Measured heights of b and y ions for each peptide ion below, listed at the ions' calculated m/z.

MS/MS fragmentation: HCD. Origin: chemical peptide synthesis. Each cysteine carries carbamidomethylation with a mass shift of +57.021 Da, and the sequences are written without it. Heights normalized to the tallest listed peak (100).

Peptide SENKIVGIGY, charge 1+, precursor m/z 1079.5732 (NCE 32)
217.082: 27 "b2"
239.103: 3 "y2"
331.125: 24 "b3"
459.220: 41 "b4"
508.277: 3 "y5"
572.304: 100 "b5"
671.372: 39 "b6"
728.394: 21 "b7"
749.456: 4 "y7"
841.478: 14 "b8"

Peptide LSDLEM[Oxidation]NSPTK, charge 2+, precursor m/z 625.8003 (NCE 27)
147.113: 13 "y1"
201.123: 61 "b2"
248.160: 8 "y2"
316.150: 70 "b3"
345.213: 48 "y3"
411.687: 5 "y7++"
429.234: 11 "b4"
432.245: 21 "y4"
468.229: 15 "y8++"
525.742: 13 "y9++"
546.288: 21 "y5"
558.277: 6 "b5"
569.258: 22 "y10++"
693.324: 54 "y6"
705.312: 4 "b6"
819.355: 2 "b7"
822.366: 100 "y7"
906.387: 5 "b8"
935.450: 43 "y8"
1050.477: 86 "y9"
1104.488: 2 "b10"
1137.509: 67 "y10"

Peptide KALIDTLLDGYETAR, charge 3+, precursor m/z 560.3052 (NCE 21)
175.119: 2 "y1"
238.627: 1 "y4++"
246.156: 4 "y2"
313.223: 3 "b3"
320.158: 8 "y5++"
321.695: 2 "b6++"
347.204: 19 "y3"
348.669: 6 "y6++"
378.237: 11 "b7++"
406.183: 13 "y7++"
426.307: 10 "b4"
434.779: 13 "b8++"
462.725: 18 "y8++"
476.246: 52 "y4"
492.292: 8 "b9++"
519.267: 2 "y9++"
520.803: 6 "b10++"
541.334: 5 "b5"
602.335: 3 "b11++"
639.310: 19 "y5"
642.382: 31 "b6"
666.856: 2 "b12++"
696.331: 45 "y6"
755.466: 100 "b7"
811.358: 81 "y7"
868.550: 18 "b8"
924.442: 18 "y8"
983.577: 8 "b9"
1040.599: 15 "b10"
1203.662: 1 "b11"

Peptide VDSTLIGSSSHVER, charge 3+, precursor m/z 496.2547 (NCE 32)
175.119: 8 "y1"
215.103: 25 "b2"
270.648: 3 "y4++"
302.135: 3 "b3"
304.162: 4 "y2"
314.164: 3 "y5++"
357.680: 5 "y6++"
401.196: 7 "y7++"
403.182: 1 "b4"
403.230: 7 "y3"
429.707: 33 "y8++"
486.249: 29 "y9++"
540.289: 7 "y4"
542.791: 7 "y10++"
593.315: 2 "y11++"
627.321: 13 "y5"
636.831: 4 "y12++"
714.353: 12 "y6"
801.385: 18 "y7"
858.406: 100 "y8"
971.490: 37 "y9"
1084.575: 6 "y10"

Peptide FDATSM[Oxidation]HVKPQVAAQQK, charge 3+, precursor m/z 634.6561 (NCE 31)
147.113: 19 "y1"
263.103: 100 "b2"
275.171: 15 "y2"
334.140: 25 "b3"
403.230: 3 "y3"
435.187: 6 "b4"
435.246: 37 "y8++"
474.267: 11 "y4"
499.293: 17 "y9++"
517.242: 3 "b9++"
545.304: 26 "y5"
548.827: 4 "y10++"
617.357: 28 "y11++"
644.373: 22 "y6"
690.874: 11 "y12++"
734.390: 37 "y13++"
750.369: 3 "b14++"
772.431: 9 "y7"
784.914: 37 "y14++"
806.314: 4 "b7"
814.398: 5 "b15++"
820.433: 60 "y15++"
869.484: 60 "y8"
877.946: 37 "y16++"
905.382: 4 "b8"
997.579: 22 "y9"
1033.477: 8 "b9"

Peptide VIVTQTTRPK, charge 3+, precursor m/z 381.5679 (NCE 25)
147.113: 11 "y1"
213.160: 35 "b2"
244.166: 9 "y2"
301.685: 1 "y5++"
312.228: 2 "b3"
365.714: 20 "y6++"
400.267: 4 "y3"
416.238: 68 "y7++"
450.269: 20 "b8++"
465.772: 100 "y8++"
501.314: 15 "y4"
522.314: 27 "y9++"
541.334: 7 "b5"
602.362: 48 "y5"
730.421: 37 "y6"
831.468: 29 "y7"

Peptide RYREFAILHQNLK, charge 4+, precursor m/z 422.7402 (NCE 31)
147.113: 40 "y1"
238.640: 5 "b3++"
260.197: 7 "y2"
303.161: 7 "b4++"
320.182: 18 "y5++"
374.240: 9 "y3"
376.696: 4 "b5++"
376.724: 3 "y6++"
396.221: 15 "b9+++"
412.214: 44 "b6++"
438.907: 42 "b10+++"
468.756: 73 "b7++"
476.921: 82 "b11+++"
502.298: 20 "y4"
514.616: 11 "b12+++"
525.298: 100 "b8++"
542.319: 1 "y9++"
593.828: 69 "b9++"
639.357: 15 "y5"
657.857: 6 "b10++"
714.878: 7 "b11++"
752.441: 4 "y6"
823.421: 2 "b6"
936.505: 2 "b7"
1049.589: 3 "b8"

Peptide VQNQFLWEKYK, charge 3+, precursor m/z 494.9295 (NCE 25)
147.113: 3 "y1"
228.134: 21 "b2"
310.176: 5 "y2"
342.177: 1 "b3"
377.200: 7 "y5++"
433.742: 4 "y6++"
438.271: 5 "y3"
470.236: 8 "b4"
507.276: 4 "y7++"
567.314: 11 "y4"
571.306: 5 "y8++"
617.304: 12 "b5"
628.327: 100 "y9++"
692.356: 45 "y10++"
730.388: 3 "b6"
753.393: 29 "y5"
866.477: 9 "y6"
1013.545: 9 "y7"

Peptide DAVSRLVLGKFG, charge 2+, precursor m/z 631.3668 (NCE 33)
187.071: 29 "b2"
223.108: 58 "y2"
286.140: 10 "b3"
351.203: 18 "y3"
408.224: 25 "y4"
521.308: 14 "y5"
529.273: 13 "b5"
538.335: 4 "y10++"
573.853: 14 "y11++"
593.851: 94 "b11++"
642.357: 19 "b6"
741.425: 68 "b7"
854.509: 100 "b8"
911.531: 82 "b9"
976.594: 16 "y9"
1039.626: 60 "b10"
1075.662: 4 "y10"